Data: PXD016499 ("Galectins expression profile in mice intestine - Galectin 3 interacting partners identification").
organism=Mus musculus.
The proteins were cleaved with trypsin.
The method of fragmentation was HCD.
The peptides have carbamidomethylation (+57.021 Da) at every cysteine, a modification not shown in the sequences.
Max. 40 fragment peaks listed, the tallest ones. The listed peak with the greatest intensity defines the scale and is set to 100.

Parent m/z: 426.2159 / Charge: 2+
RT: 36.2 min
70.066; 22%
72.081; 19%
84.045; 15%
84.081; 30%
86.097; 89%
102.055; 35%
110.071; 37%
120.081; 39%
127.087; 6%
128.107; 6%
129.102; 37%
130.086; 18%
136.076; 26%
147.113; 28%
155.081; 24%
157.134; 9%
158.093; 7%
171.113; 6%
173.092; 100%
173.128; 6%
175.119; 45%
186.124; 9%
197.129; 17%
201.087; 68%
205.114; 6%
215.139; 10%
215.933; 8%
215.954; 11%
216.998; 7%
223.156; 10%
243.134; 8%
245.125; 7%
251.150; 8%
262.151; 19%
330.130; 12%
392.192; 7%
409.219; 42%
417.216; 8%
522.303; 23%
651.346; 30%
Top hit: AEEIFSR, toss-up, 50%; alternatively AEELFSR, toss-up, 50%
Leucine and isoleucine cannot be told apart here.
Precursor neutral mass: 850.417 Da
Annotated peaks (first sequence):
84.045 → imm E-H2O
86.097 → imm L/I
102.055 → imm E
120.081 → imm F
158.093 → y1-NH3
173.092 → a2
175.119 → y1
201.087 → b2
215.139 → internal-EI-CO
243.134 → internal-EI
245.125 → y2-NH3
262.151 → y2
330.130 → b3
392.192 → y3-NH3
409.219 → y3
522.303 → y4
651.346 → y5